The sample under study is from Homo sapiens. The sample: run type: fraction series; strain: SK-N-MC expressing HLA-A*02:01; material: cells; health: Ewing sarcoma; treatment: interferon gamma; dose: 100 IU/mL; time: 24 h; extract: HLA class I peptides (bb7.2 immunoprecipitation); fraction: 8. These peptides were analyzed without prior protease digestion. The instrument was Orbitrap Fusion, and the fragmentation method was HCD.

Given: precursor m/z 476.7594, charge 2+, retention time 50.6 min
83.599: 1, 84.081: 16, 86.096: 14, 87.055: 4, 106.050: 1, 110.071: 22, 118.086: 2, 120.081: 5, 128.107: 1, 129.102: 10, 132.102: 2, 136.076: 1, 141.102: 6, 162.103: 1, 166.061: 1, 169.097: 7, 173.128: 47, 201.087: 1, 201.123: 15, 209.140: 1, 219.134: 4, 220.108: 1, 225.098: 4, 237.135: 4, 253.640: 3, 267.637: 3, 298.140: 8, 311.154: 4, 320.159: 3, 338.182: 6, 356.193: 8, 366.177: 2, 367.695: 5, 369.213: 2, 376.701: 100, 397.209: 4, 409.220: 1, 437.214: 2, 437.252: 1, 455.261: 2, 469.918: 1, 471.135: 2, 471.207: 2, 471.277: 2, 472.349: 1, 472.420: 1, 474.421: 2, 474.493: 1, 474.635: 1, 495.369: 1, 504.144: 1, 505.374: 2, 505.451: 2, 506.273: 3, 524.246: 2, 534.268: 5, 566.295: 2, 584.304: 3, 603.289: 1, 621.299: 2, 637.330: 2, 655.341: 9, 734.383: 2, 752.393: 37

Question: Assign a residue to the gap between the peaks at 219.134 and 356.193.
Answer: The residue mass of histidine (H) is 137.059, which matches the gap of 137.059.

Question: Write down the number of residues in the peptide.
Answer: Length: 9 residues.

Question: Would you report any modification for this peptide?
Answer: No, nothing to report.

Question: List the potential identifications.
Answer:
#1 SLPAEVHSL (confidence 0.99)

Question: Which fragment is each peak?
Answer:
imm(L/I): 86.096
imm(H): 110.071
y1: 132.102
PA-CO internal: 141.102
PA internal: 169.097
a2: 173.128
AE internal: 201.087
b2: 201.123
VH-CO internal: 209.140
y2: 219.134
HS internal: 225.098
VH internal: 237.135
PAE internal: 298.140
y3-H2O: 338.182
y3: 356.193
EVH internal: 366.177
b7 2+: 367.695
b4: 369.213
y7 2+: 376.701
PAEV internal: 397.209
AEVH internal: 437.214
y4-H2O: 437.252
y4: 455.261
PAEVH internal: 534.268
y5-H2O: 566.295
y5: 584.304
PAEVHS internal: 621.299
y6-H2O: 637.330
y6: 655.341
b7: 734.383
y7: 752.393

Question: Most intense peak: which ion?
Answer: At m/z 376.701 the ion is y7 2+, which denotes the last 7 residues (PAEVHSL), charge 2+.

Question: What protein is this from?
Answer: Zinc finger protein PLAGL1 (PLAGL1, Q9UM63), residues 255 to 263.

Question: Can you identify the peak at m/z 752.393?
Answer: The peak at m/z 752.393 is assigned to y7, which represents the last 7 residues (PAEVHSL), charge 1+.

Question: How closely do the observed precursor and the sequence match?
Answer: Error in ppm: +1.8 (calculated m/z 476.7585).